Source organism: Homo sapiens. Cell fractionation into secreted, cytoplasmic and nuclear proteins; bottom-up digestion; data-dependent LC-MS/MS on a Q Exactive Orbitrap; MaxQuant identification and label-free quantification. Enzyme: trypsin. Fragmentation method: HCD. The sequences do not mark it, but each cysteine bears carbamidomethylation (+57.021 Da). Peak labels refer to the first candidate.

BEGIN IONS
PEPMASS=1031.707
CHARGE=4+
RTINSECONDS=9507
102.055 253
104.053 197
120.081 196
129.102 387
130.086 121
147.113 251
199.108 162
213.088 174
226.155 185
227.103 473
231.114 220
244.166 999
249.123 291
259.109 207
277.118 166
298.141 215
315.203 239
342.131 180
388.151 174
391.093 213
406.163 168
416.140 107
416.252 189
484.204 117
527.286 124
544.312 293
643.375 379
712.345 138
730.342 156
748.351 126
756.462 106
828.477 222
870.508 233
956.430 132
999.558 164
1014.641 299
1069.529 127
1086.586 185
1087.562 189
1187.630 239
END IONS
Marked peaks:
mz,ion
147.113,y1
244.166,y2
315.203,y3
416.252,y4
544.312,y5
643.375,y6
756.462,y7
870.508,y8
999.558,y9
1086.586,y10
1187.630,y11
277.118,b2
406.163,b3
748.351,b6
129.102,y1-H2O
130.086,y1-NH3
226.155,y2-H2O
527.286,y5-NH3
259.109,b2-H2O
388.151,b3-H2O
730.342,b6-H2O
956.430,b8-H2O
1069.529,b9-H2O
102.055,a1
249.123,a2
199.108,int. PE-CO
213.088,int. DP
227.103,int. PE
298.141,int. PEA
342.131,int. DPE
391.093,int. CDD
416.140,int. QGDD
484.204,int. PEAGE
104.053,imm. M
120.081,imm. F
Best candidate: EFEVKDPELEAQGDDMVCDDPEAGEMTSENLVQTAPK
Confidence in the match: very likely
Chemical formula: C171H267N43O69S3
Calculated monoisotopic mass: 4122.7868 Da
Explained intensity: 88%
Measured neutral mass: 4122.799 Da
Order taken from the database: E1-F2, V4-D6, P7-M26